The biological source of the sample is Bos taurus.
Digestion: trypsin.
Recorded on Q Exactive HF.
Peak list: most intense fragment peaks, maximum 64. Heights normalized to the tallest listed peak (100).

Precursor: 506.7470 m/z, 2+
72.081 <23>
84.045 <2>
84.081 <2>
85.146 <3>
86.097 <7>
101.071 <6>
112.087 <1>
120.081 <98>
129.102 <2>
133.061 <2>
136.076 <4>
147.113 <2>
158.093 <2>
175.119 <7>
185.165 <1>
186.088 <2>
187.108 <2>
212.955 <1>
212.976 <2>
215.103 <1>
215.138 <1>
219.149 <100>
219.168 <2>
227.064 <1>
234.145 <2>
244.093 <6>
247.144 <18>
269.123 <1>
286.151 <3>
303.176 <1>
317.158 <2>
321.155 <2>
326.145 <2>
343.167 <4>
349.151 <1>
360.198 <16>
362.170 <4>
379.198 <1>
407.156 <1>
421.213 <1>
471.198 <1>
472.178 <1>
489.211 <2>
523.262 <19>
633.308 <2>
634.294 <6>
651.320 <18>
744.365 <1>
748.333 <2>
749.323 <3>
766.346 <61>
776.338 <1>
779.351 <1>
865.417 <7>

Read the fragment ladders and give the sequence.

Precursor neutral mass is 1011.479 Da (m/z 506.7470, charge state 2+).

y series | from C-terminus | start H2O + H+ (19.018):
y1 175.119: +156.101 = R
y2 303.176: +128.057 = Q
y3 360.198: +57.022 = G
y4 523.262: +163.064 = Y
y5 651.320: +128.058 = Q
y6 766.346: +115.026 = D
y7 865.417: +99.071 = V
Interval from the last y ion to the full peptide (MH+): 147.07 = F

From a start of one proton (1.007), the b ions read from the N-terminal end:
b2 247.144: +246.137 = tentatively F + V, order unknown
b3 362.170: +115.026 = D

Matched peptide: FVDQYGQR. Calculated mass: 1011.477 Da.

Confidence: 0.99
Fragment matches:
mz,ion
219.149,a2
120.081,imm(F)
766.346,y6
72.081,imm(V)
523.262,y4
651.320,y5
247.144,b2
360.198,y3
175.119,y1
865.417,y7
101.071,imm(Q)
244.093,int(DQ)
634.294,y5-NH3
136.076,imm(Y)
362.170,b3
749.323,y6-NH3
286.151,y2-NH3
748.333,y6-H2O
187.108,int(VD-CO)
158.093,y1-NH3
186.088,int(GQ)
84.045,imm(Q-NH3)
215.103,int(VD)
407.156,int(DQY)
303.176,y2
112.087,imm(R-NH3)
349.151,int(QYG)